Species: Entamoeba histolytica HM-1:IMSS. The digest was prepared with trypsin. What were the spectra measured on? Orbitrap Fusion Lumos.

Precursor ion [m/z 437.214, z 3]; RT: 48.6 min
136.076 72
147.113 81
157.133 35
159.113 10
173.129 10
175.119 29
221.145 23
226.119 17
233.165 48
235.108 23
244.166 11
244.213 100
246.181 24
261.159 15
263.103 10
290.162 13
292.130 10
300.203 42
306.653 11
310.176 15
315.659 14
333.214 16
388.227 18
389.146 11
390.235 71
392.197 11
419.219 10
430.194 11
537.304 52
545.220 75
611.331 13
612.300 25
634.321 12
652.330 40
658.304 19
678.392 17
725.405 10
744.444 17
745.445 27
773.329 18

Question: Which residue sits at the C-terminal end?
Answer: Residue: lysine (K).

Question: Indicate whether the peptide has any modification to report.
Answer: Yes, record deamidation on N1.

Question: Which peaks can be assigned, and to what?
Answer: 147.113 is y1 +K; 246.181 is y2 +V; 333.214 is y3 +S; 390.235 is y4 +G; 537.304 is y5 +F; 652.330 is y6 +D; 545.220 is b5; 658.304 is b6 +I; 773.329 is b7 +D; 634.321 is y6-H2O; 292.130 is internal FGS; 430.194 is internal DKGE

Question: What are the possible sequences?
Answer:
1. N[Deamidated]DKGEIDFGSVK	95%

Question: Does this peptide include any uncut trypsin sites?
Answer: Missed cleavages: 1; C-terminal to K3.

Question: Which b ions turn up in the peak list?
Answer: b5, b6 and b7.

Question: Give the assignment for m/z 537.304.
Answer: The peak at m/z 537.304 is assigned to y5, which represents the last 5 residues (FGSVK), charge 1+.

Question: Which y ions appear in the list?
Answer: y1, y2, y3, y4, y5 and y6.